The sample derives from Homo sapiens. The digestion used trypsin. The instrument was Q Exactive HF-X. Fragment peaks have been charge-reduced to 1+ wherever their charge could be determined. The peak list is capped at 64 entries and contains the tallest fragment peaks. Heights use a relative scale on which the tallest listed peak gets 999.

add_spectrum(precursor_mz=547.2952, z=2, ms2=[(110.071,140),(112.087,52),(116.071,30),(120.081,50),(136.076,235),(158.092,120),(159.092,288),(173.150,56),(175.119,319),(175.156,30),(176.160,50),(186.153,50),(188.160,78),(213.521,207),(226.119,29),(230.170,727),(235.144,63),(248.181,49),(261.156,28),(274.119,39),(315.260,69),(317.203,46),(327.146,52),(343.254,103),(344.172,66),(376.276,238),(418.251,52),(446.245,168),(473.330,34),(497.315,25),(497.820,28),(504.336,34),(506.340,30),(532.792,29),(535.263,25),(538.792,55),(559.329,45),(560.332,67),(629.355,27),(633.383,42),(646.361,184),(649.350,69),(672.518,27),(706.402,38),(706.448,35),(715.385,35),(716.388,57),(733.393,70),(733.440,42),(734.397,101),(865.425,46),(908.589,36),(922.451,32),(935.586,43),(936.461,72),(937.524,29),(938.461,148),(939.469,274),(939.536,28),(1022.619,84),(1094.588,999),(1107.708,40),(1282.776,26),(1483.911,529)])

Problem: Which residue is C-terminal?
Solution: Arginine (R)

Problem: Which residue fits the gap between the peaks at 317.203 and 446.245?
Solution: The gap amounts to 129.042; the matching residue is glutamate (E) at residue mass 129.043.

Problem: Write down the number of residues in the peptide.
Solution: It contains 7 residues.

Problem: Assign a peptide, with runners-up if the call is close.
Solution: (+229.16)-SELSSWR
Chance of being right: 98%

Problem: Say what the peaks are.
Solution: Imm-R-NH3 = 112.087, y1-NH3 = 158.092, Imm-W = 159.092, y1 = 175.119, cleaved tag = 230.170, b1 = 317.203, y2-NH3 = 344.172, a2 = 418.251, b2 = 446.245, y4 = 535.263, b3 = 559.329, b4 = 646.361, b5-H2O = 715.385, b5 = 733.393